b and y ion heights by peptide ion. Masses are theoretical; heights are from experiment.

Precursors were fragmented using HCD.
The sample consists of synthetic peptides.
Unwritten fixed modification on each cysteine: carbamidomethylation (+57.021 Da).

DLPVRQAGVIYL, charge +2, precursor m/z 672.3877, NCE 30
<peaks>
{132.1019, 104} "y1"
{229.1183, 57} "b2"
{295.1652, 999} "y2"
{326.1711, 21} "b3"
{355.2032, 37} "b6++"
{408.2493, 49} "y3"
{419.2325, 58} "b8++"
{468.7667, 144} "b9++"
{525.3087, 27} "b10++"
{558.3322, 25} "y10++"
{581.3406, 26} "b5"
{635.3763, 88} "y6"
{780.4363, 37} "b7"
{837.4577, 142} "b8"
{919.5359, 33} "y8"
{936.5261, 648} "b9"
{1018.6044, 11} "y9"
{1049.6102, 655} "b10"
{1115.6571, 83} "y10"
{1212.6736, 33} "b11"
</peaks>

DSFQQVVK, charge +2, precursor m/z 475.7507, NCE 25
<peaks>
{147.1128, 618} "y1"
{203.0663, 426} "b2"
{246.1812, 339} "y2"
{301.1870, 28} "y5++"
{345.2496, 143} "y3"
{350.1347, 53} "b3"
{374.7213, 783} "y6++"
{418.2372, 121} "y7++"
{473.3082, 412} "y4"
{478.1932, 63} "b4"
{601.3668, 944} "y5"
{606.2518, 73} "b5"
{705.3203, 131} "b6"
{748.4352, 999} "y6"
{804.3887, 79} "b7"
{835.4672, 30} "y7"
</peaks>

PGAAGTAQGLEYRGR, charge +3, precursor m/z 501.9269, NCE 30
<peaks>
{155.0815, 223} "b2"
{175.1190, 23} "y1"
{226.1186, 212} "b3"
{232.1404, 8} "y2"
{276.1561, 47} "y4++"
{297.1557, 89} "b4"
{354.1772, 15} "b5"
{397.2194, 5} "y6++"
{425.7301, 11} "y7++"
{455.2249, 11} "b6"
{489.7594, 26} "y8++"
{525.2780, 82} "y9++"
{526.2620, 12} "b7"
{551.3049, 20} "y4"
{575.8018, 83} "y10++"
{604.3126, 447} "y11++"
{639.8311, 357} "y12++"
{654.3206, 6} "b8"
{675.3497, 399} "y13++"
{680.3475, 8} "y5"
{703.8604, 999} "y14++"
{711.3420, 5} "b9"
</peaks>

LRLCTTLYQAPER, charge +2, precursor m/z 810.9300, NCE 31
<peaks>
{175.1190, 999} "y1"
{270.1924, 155} "b2"
{401.2143, 412} "y3"
{472.2514, 116} "y4"
{600.3100, 133} "y5"
{745.4025, 191} "b6"
{763.3734, 155} "y6"
{876.4574, 170} "y7"
{977.5051, 190} "y8"
{1021.5499, 198} "b8"
{1078.5527, 207} "y9"
{1149.6085, 132} "b9"
{1220.6456, 451} "b10"
{1238.5834, 181} "y10"
{1351.6675, 515} "y11"
{1446.7410, 412} "b12"
</peaks>

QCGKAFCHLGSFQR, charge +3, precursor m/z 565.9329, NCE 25
<peaks>
{175.1190, 81} "y1"
{289.0965, 106} "b2"
{303.1775, 20} "y2"
{354.1954, 22} "y6++"
{422.7249, 163} "y7++"
{450.2459, 27} "y3"
{474.2129, 16} "b4"
{495.2076, 104} "b8++"
{502.7402, 87} "y8++"
{537.2780, 77} "y4"
{551.7497, 181} "b9++"
{576.2744, 88} "y9++"
{594.2994, 999} "y5"
{611.7929, 231} "y10++"
{675.8404, 44} "y11++"
{692.3185, 19} "b6"
{697.3106, 28} "b12++"
{704.3511, 537} "y12++"
{707.3835, 381} "y6"
{761.3399, 21} "b13++"
{784.3665, 141} "y13++"
{844.4424, 78} "y7"
{852.3491, 22} "b7"
{989.4080, 15} "b8"
</peaks>

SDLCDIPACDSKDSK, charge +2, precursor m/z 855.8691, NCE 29
<peaks>
{147.1128, 15} "y1"
{234.1448, 84} "y2"
{316.1503, 88} "b3"
{349.1718, 39} "y3"
{476.1810, 42} "b4"
{504.2267, 13} "y9++"
{564.2988, 60} "y5"
{591.2079, 292} "b5"
{679.3257, 18} "y6"
{698.2976, 74} "y12++"
{704.2920, 117} "b6"
{754.8396, 89} "y13++"
{839.3564, 31} "y7"
{910.3935, 38} "y8"
{1007.4462, 999} "y9"
{1120.5303, 93} "y10"
{1235.5573, 68} "y11"
{1395.5879, 41} "y12"
{1477.5934, 18} "b13"
</peaks>

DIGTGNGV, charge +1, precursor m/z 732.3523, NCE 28
<peaks>
{175.1077, 103} "y2"
{229.1183, 365} "b2"
{286.1397, 291} "b3"
{289.1506, 215} "y3"
{346.1721, 95} "y4"
{387.1874, 337} "b4"
{444.2089, 246} "b5"
{447.2198, 332} "y5"
{504.2412, 999} "y6"
{558.2518, 262} "b6"
{615.2733, 307} "b7"
</peaks>

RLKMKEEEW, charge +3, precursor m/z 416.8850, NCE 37
<peaks>
{205.0972, 999} "y1"
{270.1924, 361} "b2"
{329.2151, 180} "b5++"
{398.2874, 443} "b3"
{458.2577, 323} "b7++"
{529.3279, 294} "b4"
{657.4229, 261} "b5"
{786.4655, 232} "b6"
</peaks>

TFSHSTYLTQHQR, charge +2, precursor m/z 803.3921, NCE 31
<peaks>
{175.1190, 108} "y1"
{249.1234, 111} "b2"
{303.1775, 103} "y2"
{568.2950, 131} "y4"
{635.8180, 288} "y10++"
{669.3427, 219} "y5"
{679.3340, 367} "y11++"
{782.4268, 346} "y6"
{824.3574, 120} "b7"
{945.4901, 318} "y7"
{1046.5377, 583} "y8"
{1133.5698, 999} "y9"
{1357.6608, 228} "y11"
</peaks>

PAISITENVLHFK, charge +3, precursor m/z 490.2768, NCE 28
<peaks>
{147.1128, 127} "y1"
{169.0972, 651} "b2"
{216.1237, 15} "y3++"
{272.6657, 47} "y4++"
{282.1812, 275} "b3"
{294.1812, 389} "y2"
{322.2000, 79} "y5++"
{369.2133, 372} "b4"
{379.2214, 202} "y6++"
{431.2401, 468} "y3"
{443.7427, 107} "y7++"
{482.2973, 324} "b5"
{494.2665, 310} "y8++"
{544.3242, 999} "y4"
{550.8086, 114} "y9++"
{583.3450, 206} "b6"
{588.3246, 104} "b11++"
{594.3246, 395} "y10++"
{643.3926, 349} "y5"
{650.8666, 434} "y11++"
{661.8588, 33} "b12++"
{686.3852, 305} "y12++"
{712.3876, 160} "b7"
{757.4355, 573} "y6"
{826.4305, 211} "b8"
{886.4781, 279} "y7"
{925.4989, 52} "b9"
{987.5258, 221} "y8"
{1038.5830, 19} "b10"
{1100.6099, 31} "y9"
{1187.6418, 59} "y10"
</peaks>

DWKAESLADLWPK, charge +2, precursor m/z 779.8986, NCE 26
<peaks>
{147.1128, 31} "y1"
{244.1656, 953} "y2"
{302.1135, 194} "b2"
{430.2085, 48} "b3"
{430.2449, 116} "y3"
{501.2456, 313} "b4"
{508.7378, 12} "b9++"
{543.3289, 237} "y4"
{565.2798, 11} "b10++"
{629.3455, 918} "y11++"
{630.2882, 197} "b5"
{658.3559, 112} "y5"
{706.8459, 11} "b12++"
{717.3203, 41} "b6"
{722.3852, 920} "y12++"
{729.3930, 189} "y6"
{830.4043, 75} "b7"
{842.4771, 100} "y7"
{901.4414, 64} "b8"
{929.5091, 348} "y8"
{1016.4683, 196} "b9"
{1058.5516, 439} "y9"
{1129.5887, 999} "y10"
{1257.6837, 109} "y11"
{1315.6317, 230} "b11"
</peaks>

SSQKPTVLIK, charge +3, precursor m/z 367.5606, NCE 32
<peaks>
{147.1128, 999} "y1"
{175.0713, 178} "b2"
{187.1441, 37} "y3++"
{260.1969, 413} "y2"
{335.7285, 93} "y6++"
{373.2809, 232} "y3"
{399.7760, 51} "y7++"
{472.3493, 131} "y4"
{573.3970, 90} "y5"
{670.4498, 783} "y6"
{728.3937, 41} "b7"
{798.5447, 117} "y7"
</peaks>

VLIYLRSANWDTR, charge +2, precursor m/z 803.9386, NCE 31
<peaks>
{175.1190, 104} "y1"
{213.1598, 139} "b2"
{276.1666, 999} "y2"
{326.2438, 84} "b3"
{391.1936, 22} "y3"
{489.3072, 18} "b4"
{697.8624, 16} "y11++"
{754.4044, 19} "y12++"
{758.4923, 27} "b6"
{762.3529, 17} "y6"
{849.3849, 82} "y7"
{1030.6044, 25} "b9"
{1331.7107, 602} "b11"
</peaks>

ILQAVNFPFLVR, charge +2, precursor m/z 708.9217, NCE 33
<peaks>
{175.1190, 159} "y1"
{227.1754, 275} "b2"
{274.1874, 74} "y2"
{355.2340, 352} "b3"
{387.2714, 47} "y3"
{389.7342, 8} "y6++"
{426.2711, 218} "b4"
{525.3395, 47} "b5"
{534.3398, 50} "y4"
{595.8376, 20} "y10++"
{631.3926, 726} "y5"
{639.3824, 9} "b6"
{652.3797, 15} "y11++"
{778.4610, 361} "y6"
{786.4509, 28} "b7"
{892.5040, 999} "y7"
{991.5724, 669} "y8"
{1062.6095, 833} "y9"
{1190.6681, 371} "y10"
{1303.7521, 24} "y11"
</peaks>